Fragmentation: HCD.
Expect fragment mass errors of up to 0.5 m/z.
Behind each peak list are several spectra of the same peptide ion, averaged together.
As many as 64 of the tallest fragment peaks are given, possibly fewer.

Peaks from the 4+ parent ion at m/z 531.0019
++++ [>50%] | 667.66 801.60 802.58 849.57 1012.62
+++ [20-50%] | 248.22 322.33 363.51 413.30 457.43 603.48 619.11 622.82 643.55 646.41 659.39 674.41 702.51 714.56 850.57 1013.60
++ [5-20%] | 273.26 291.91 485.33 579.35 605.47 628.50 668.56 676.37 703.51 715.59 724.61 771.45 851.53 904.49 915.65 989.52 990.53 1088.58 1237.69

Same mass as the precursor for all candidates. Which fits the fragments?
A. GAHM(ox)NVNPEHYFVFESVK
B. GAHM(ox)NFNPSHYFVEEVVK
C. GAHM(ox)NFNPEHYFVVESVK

GAHM(ox)NFNPSHYFVEEVVK, choice B. Matched b and y ion counts: 3 for A, 10 for B and 7 for C.

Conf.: almost certain
Ion assignments: [(667.66, "y11²⁺"), (1012.62, "y8"), (849.57, "y7"), (674.41, "b6"), (702.51, "y6"), (603.48, "y5"), (619.11, "y10²⁺"), (1013.60, "y8 isotope"), (457.43, "y4-NH3"), (248.22, "b3-H2O"), (850.57, "y7 isotope"), (646.41, "a6"), (413.30, "b4"), (724.61, "y12²⁺"), (703.51, "y6 isotope"), (771.45, "b7-NH3")]